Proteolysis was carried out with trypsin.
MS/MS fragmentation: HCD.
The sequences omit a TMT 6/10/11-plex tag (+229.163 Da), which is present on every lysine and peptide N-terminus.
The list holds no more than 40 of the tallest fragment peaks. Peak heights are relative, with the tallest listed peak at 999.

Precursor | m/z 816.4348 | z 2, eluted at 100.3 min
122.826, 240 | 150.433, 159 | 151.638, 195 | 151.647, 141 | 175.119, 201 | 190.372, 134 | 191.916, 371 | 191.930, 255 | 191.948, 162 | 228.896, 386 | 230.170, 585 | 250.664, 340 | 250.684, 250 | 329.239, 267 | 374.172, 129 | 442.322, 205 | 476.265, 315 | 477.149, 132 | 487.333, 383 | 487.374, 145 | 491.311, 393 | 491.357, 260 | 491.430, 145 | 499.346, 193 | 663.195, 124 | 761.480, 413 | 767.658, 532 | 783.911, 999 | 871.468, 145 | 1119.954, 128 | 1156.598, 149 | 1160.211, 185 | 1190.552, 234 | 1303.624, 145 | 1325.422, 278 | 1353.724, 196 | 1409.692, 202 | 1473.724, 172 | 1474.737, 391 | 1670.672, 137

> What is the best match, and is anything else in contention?
VIGQDEAVDMVAR
Posterior probability: 99%

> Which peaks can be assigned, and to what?
y1 175.119, y4 476.265, y11 1190.552, y12 1303.624, b1 329.239, b2 442.322, b3 499.346, b6 871.468, b9 1156.598, whole tag 230.170

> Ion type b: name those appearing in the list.
b1, b2, b3, b6 and b9.

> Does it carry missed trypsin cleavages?
No.